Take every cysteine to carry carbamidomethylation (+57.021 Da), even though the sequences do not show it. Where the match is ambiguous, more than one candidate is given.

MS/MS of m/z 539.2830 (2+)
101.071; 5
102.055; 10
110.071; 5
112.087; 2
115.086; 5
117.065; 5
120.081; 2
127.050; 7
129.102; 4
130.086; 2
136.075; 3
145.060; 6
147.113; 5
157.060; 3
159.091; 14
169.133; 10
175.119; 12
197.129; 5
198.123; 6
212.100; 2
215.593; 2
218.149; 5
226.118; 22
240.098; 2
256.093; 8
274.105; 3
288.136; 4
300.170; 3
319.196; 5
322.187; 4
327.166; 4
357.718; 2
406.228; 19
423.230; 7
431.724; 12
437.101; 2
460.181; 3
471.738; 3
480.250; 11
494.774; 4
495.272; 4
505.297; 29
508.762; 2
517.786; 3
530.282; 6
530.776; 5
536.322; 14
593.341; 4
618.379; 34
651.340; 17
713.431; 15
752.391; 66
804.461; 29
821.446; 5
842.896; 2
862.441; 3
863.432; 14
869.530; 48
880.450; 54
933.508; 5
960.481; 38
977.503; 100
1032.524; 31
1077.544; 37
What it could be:
1) GSEWLVSTAK [secure]
Formula: C48H76N12O16 | Error: +1.1 ppm | Explained intensity: 24% | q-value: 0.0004
Peak assignments: 102.055 (E immonium), 117.065 (a2), 127.050 (b2-H2O), 129.102 (y1-H2O), 130.086 (y1-NH3), 145.060 (b2), 147.113 (y1), 159.091 (W immonium), 218.149 (y2), 256.093 (b3-H2O), 274.105 (b3), 319.196 (y3), 406.228 (y4), 460.181 (b4), 505.297 (y5), 618.379 (y6), 804.461 (y7), 933.508 (y8)
Probably mixed in: VPQTDLTFR/2 at m/z 538.79, with 175.119 (y1), 197.129 (b2), 322.187 (y2), 423.230 (y3), 651.340 (y5), 752.391 (y6), 880.450 (y7), 977.503 (y8)

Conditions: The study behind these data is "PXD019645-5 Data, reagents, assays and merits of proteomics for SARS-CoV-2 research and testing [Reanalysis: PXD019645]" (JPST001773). enzyme=trypsin. The mass spectrometer used for acquisition was Orbitrap Fusion Lumos.